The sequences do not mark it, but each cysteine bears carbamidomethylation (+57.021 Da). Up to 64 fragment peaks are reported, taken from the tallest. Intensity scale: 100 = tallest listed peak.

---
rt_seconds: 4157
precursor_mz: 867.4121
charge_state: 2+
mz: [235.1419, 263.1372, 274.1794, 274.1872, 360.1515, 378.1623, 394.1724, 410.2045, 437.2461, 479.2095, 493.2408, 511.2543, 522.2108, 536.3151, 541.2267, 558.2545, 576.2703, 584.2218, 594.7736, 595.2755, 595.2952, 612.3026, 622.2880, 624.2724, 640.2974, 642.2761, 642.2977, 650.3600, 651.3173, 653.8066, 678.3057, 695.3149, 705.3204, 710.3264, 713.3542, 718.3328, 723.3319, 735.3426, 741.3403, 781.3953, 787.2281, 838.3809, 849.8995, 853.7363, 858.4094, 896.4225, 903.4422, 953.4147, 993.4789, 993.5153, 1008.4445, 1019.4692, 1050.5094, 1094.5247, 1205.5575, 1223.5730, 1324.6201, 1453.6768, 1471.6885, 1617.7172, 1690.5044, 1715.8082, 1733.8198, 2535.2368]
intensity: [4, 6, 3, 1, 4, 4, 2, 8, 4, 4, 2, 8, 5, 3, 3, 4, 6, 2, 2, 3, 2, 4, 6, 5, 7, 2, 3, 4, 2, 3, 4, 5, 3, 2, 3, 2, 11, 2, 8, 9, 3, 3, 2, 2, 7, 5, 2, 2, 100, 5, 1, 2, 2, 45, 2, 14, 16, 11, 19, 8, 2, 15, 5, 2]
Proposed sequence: VYFTETPDMNVYVR (0.99)
Modified residues: none
Molecular formula: C79H116N18O24S
Error: -2.0 ppm
Matched intensity: 77%
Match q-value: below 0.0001
Measured neutral mass: 1732.810 Da
Stretches of unproven order: V1-Y2, V13-R14
Peak labels:
274.1872 y(2) +VR
437.2461 y(3) +Y
536.3151 y(4) +V
650.3600 y(5) +N
781.3953 y(6) +M
896.4225 y(7) +D
993.4789 y(8) +P
1094.5247 y(9) +T
1223.5730 y(10) +E
1324.6201 y(11) +T
1471.6885 y(12) +F
263.1372 b(2) +VY
410.2045 b(3) +F
511.2543 b(4) +T
640.2974 b(5) +E
741.3403 b(6) +T
953.4147 b(8) +PD
1205.5575 y(10)-H2O
653.8066 y(11)-H2O++
1453.6768 y(12)-H2O
1617.7172 y(13)-NH3
493.2408 b(4)-H2O
622.2880 b(5)-H2O
723.3319 b(6)-H2O
235.1419 a(2)
612.3026 a(5)
858.4094 precursor-H2O++
1733.8198 precursor
360.1515 internal FTE-H2O
378.1623 internal FTE
479.2095 internal FTET
541.2267 internal YFTE

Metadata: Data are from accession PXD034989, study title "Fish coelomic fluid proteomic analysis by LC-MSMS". Proteolysis: trypsin. Run on timsTOF Pro.